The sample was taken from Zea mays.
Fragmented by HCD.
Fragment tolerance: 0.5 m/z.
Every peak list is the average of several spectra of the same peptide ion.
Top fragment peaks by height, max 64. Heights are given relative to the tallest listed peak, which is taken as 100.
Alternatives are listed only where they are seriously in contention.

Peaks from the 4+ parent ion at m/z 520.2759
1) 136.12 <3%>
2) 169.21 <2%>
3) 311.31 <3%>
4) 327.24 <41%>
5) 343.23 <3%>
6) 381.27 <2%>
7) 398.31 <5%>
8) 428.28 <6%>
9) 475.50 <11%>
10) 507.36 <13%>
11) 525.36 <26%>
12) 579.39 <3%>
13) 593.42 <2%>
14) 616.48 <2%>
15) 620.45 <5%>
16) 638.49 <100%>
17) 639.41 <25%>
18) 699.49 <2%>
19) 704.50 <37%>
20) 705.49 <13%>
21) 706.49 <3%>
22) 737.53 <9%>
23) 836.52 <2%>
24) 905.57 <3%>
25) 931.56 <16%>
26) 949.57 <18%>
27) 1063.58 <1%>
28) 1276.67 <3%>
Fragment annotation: y6 at 704.50; b4 at 525.36; b8 at 949.57; b8(2+) at 475.50; b13(2+) at 737.53; y16-H2O(2+) at 905.57; b4-H2O at 507.36; b5-H2O at 620.45; b8-H2O at 931.56; b5 or b11(2+) at 638.49; imm. Y at 136.12; y6 M+1 at 705.49
Proposed peptide: SYHHIPLTPDNVVVFPSR
Chance of being right: 0.90
Mods: none; Formula: C96H144N26O26; Monoisotopic mass: 2077.0745 Da; Bonds covered: 4 of 17; Order not fixed by the main ion series: S1-H4, I5-T8, P9-V12, V14-R18